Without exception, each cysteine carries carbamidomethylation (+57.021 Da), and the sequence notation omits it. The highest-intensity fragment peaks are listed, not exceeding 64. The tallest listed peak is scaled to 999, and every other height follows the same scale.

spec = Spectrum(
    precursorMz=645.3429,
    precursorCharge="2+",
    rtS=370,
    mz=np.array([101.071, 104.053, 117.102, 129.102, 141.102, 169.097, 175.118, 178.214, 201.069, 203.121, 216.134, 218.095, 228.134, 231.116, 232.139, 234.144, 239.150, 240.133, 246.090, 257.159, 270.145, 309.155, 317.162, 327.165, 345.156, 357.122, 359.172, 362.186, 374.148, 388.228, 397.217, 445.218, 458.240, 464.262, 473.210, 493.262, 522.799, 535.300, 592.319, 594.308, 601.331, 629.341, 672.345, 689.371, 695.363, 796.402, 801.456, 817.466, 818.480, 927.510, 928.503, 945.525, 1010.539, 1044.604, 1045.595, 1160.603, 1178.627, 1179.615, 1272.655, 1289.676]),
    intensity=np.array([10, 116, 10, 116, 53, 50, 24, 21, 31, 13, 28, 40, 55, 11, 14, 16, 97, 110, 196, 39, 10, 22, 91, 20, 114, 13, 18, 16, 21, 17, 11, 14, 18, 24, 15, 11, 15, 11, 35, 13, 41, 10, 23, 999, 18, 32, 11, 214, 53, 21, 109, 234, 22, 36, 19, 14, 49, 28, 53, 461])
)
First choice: GGMVQKPGFGVGR, 0.99
Modifications: none
Formula: C56H92N18O15S
Theoretical neutral mass: 1288.6710 Da
Error: +0.2 ppm
Share of listed intensity explained: 72%
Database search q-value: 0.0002
Marked peaks: 101.071 -> imm(Q) | 104.053 -> imm(M) | 175.118 -> y1 | 203.121 -> int MV-CO | 218.095 -> a3 | 228.134 -> int VQ | 231.116 -> int MV | 232.139 -> y2 | 246.090 -> b3 | 257.159 -> int QK | 317.162 -> a4 | 345.156 -> b4 | 359.172 -> int MVQ | 388.228 -> y4 | 458.240 -> int PGFGV | 522.799 -> y10++ | 535.300 -> y5 | 592.319 -> y6 | 672.345 -> y7-NH3 | 689.371 -> y7 | 817.466 -> y8 | 928.503 -> y9-NH3 | 945.525 -> y9 | 1289.676 -> precursor

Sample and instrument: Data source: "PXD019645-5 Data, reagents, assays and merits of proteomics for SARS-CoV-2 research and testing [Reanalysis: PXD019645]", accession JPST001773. Proteolysis: trypsin. Spectra were acquired on Orbitrap Fusion Lumos.